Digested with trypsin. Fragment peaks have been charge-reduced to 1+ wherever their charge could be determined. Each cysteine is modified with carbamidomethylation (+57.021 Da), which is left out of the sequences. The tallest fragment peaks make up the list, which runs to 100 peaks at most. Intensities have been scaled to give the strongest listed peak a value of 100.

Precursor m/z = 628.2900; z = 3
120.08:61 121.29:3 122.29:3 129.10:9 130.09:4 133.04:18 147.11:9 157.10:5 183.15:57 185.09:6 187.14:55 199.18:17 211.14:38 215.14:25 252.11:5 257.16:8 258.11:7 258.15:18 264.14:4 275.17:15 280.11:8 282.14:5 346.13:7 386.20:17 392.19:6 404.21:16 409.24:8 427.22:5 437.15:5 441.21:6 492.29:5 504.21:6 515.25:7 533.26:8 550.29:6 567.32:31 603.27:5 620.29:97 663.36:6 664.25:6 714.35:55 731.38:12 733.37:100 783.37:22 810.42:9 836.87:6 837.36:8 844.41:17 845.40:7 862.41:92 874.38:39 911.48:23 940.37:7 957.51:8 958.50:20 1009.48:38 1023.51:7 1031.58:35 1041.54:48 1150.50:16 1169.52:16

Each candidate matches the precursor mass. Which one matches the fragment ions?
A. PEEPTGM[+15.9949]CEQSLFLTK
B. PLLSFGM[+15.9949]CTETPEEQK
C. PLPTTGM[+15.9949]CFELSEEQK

The answer is C, PLPTTGM[+15.9949]CFELSEEQK. Match counts for b and y ions: 1 for A, 6 for B and 16 for C.

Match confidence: almost certain
Ion assignments:
| m/z | ion |
|---|---|
| 120.08 | imm F |
| 129.10 | y1-H2O |
| 130.09 | y1-NH3 |
| 133.04 | imm C(cam) |
| 147.11 | y1 |
| 183.15 | a2 |
| 211.14 | b2 |
| 257.16 | y2-H2O |
| 258.11 | internal EQ |
| 258.15 | y2-NH3 |
| 275.17 | y2 |
| 346.13 | internal SEE |
| 386.20 | y3-H2O |
| 404.21 | y3 |
| 409.24 | b4 |
| 437.15 | internal CFE |
| 492.29 | b5-H2O |
| 504.21 | internal PTTGM[+15.9949] |
| 515.25 | y4-H2O |
| 533.26 | y4 |
| 567.32 | b6 |
| 603.27 | y5-NH3 |
| 620.29 | y5 |
| 664.25 | internal PTTGM[+15.9949]C |
| 714.35 | b7 |
| 733.37 | y6 |
| 836.87 | y14(2+) |
| 844.41 | y7-H2O |
| 845.40 | y7-NH3 |
| 862.41 | y7 |
| 874.38 | b8 |
| 1009.48 | y8 |
| 1150.50 | b10 |
| 1169.52 | y9 |